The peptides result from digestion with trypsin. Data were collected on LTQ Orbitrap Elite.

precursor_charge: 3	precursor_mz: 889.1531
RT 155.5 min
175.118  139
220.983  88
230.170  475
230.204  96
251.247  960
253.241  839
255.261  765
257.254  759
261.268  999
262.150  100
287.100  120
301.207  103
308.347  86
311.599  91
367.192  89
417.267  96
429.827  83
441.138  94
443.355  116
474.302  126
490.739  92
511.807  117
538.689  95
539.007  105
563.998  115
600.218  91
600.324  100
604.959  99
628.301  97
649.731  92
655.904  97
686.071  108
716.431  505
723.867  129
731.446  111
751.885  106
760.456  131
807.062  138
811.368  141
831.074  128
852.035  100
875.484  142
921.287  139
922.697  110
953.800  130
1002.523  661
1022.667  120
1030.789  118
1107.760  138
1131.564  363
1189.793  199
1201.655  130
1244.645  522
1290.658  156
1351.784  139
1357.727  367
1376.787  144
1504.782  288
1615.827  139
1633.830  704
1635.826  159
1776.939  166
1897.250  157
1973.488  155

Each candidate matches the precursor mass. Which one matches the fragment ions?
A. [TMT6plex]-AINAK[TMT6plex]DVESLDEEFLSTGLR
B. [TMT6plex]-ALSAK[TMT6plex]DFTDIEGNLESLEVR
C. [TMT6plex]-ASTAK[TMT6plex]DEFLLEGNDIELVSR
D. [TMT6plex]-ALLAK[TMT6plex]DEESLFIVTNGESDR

[TMT6plex]-ASTAK[TMT6plex]DEFLLEGNDIELVSR, listed as C.

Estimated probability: 99%
Ion assignments:
  1633.830 y14
  1002.523 y9
  1244.645 y11
  716.431 y6
  230.170 whole tag
  1357.727 y12
  1131.564 y10
  1504.782 y13
  175.118 y1
  1615.827 y14-H2O
  474.302 y4
  287.100 int GND
  301.207 b1
  262.150 y2